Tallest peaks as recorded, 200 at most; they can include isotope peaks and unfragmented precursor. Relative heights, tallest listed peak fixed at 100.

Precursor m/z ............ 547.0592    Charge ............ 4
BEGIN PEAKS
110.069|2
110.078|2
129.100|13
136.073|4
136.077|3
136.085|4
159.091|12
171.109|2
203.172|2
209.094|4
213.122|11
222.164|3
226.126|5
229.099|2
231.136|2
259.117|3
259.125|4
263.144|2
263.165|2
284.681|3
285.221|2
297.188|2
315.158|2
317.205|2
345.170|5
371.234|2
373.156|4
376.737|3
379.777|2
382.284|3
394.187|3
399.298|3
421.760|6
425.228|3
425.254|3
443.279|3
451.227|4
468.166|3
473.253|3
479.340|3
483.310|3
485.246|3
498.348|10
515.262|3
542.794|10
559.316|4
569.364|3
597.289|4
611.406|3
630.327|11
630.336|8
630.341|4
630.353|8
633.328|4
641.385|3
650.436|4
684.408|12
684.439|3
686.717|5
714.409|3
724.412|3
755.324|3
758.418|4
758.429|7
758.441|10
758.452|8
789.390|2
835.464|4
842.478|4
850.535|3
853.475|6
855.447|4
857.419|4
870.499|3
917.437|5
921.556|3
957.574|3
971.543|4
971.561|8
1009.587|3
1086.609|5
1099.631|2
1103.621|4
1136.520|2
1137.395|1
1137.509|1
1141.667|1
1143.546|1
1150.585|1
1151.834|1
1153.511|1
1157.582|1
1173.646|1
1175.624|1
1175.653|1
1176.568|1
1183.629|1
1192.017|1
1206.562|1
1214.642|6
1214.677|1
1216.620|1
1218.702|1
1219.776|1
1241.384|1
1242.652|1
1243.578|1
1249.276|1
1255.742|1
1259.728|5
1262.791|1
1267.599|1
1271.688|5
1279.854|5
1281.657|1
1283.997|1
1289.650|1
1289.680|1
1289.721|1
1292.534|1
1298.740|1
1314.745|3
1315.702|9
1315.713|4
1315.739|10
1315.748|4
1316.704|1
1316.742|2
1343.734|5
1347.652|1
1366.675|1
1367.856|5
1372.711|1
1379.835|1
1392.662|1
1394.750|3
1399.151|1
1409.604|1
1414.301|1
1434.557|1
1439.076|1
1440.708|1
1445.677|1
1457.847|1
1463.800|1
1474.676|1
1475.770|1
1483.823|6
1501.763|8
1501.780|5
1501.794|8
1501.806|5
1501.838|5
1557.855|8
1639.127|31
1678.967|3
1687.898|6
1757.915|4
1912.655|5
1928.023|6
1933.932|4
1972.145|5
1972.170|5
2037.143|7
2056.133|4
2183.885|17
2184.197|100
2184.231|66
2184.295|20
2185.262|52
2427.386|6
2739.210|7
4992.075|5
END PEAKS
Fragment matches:
b2(2+) 129.100
immonium W 159.091
b6 684.408
y2 213.122
b5 498.348
precursor-NH3(4+) 542.794
y12 1501.794
y5 630.336
y6 758.429
y10 1214.642
y13 1687.898
b7-NH3 853.475
b8 971.543
y11 1315.713
b7 870.499
b3-NH3 297.188
y9 1099.631
b10 1214.677
First choice: KKGIAWWTDKNVKFRNPP
Probability correct: 90%
Mods: none | Molecular formula: C103H157N29O24 | Monoisotopic mass: 2184.1956 Da | Precursor error: +5.5 ppm | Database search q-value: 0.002 | Neutral mass: 2184.208 Da

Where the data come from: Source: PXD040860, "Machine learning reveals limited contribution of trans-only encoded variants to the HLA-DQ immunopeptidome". The sample comes from Homo sapiens. Sample conditions: run type: fraction series; material: HLA-homozygous B lymphoblastoid cells; medium: RPMI with 15% fetal bovine serum and sodium pyruvate; extract: HLA-DQ-bound peptides (SPVL3 antibody affinity eluate); fraction: RP-HPLC fraction 21. These peptides were analyzed without prior protease digestion. Acquired on TripleTOF 5600.